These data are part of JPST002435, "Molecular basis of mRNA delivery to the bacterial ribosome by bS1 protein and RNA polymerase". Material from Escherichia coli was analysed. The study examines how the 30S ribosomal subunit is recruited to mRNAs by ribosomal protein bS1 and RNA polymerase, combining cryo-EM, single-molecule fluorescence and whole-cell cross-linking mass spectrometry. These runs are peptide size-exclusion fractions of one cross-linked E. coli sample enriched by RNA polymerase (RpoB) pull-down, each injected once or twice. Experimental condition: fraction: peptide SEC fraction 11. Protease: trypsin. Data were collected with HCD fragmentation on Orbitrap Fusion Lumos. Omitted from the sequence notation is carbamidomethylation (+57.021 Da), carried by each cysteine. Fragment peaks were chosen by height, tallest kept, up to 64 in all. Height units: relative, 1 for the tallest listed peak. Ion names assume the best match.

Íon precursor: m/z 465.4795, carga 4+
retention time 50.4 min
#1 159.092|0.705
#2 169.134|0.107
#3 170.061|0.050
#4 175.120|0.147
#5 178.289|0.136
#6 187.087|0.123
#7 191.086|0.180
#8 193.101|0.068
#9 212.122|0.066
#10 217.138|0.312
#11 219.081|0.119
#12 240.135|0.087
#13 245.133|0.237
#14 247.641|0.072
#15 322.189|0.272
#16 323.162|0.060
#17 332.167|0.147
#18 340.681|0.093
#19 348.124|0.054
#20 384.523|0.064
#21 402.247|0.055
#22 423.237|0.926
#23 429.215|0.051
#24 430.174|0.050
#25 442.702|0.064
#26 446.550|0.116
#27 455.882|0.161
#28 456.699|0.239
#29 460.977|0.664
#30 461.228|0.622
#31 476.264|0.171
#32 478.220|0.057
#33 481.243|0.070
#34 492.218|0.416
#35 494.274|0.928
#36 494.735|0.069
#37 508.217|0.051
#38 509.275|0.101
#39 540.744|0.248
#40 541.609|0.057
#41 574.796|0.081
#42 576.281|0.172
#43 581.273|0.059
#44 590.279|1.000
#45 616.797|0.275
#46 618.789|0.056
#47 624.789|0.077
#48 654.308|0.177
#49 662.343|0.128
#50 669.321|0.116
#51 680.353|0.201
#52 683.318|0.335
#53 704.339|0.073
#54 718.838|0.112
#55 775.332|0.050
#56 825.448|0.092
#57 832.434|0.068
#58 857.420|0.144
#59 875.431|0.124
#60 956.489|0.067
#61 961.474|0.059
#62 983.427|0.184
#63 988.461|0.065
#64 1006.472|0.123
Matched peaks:
175.120	y1 +R
322.189	y2 +F
423.237	y3 +T
212.122	y3²⁺
494.274	y4 +A
247.641	y4²⁺
680.353	y5 +W
340.681	y5²⁺
219.081	b2 +SM
348.124	b3 +E
775.332	b7
456.699	b8²⁺ +H
983.427	b9 +A
492.218	b9²⁺
540.744	b10²⁺ +P
590.279	b11²⁺ +V
683.318	b12²⁺ +W
455.882	b12³⁺
718.838	b13²⁺ +A
476.264	y4-H2O
662.343	y5-H2O
332.167	y5-NH3²⁺
581.273	b11-H2O²⁺
191.086	a2
460.977	precursor-H2O⁴⁺
461.228	precursor-NH3⁴⁺
508.217	PSDHA internal
159.092	W immonium
First choice: SMEKPSDHAPVWATFR
Confidence: firm, 99%
Other candidates: none
Formula: C83H123N23O24S
Calculated mass: 1857.8832 Da
Mass error: +3.1 ppm
Intensity explained: 69%
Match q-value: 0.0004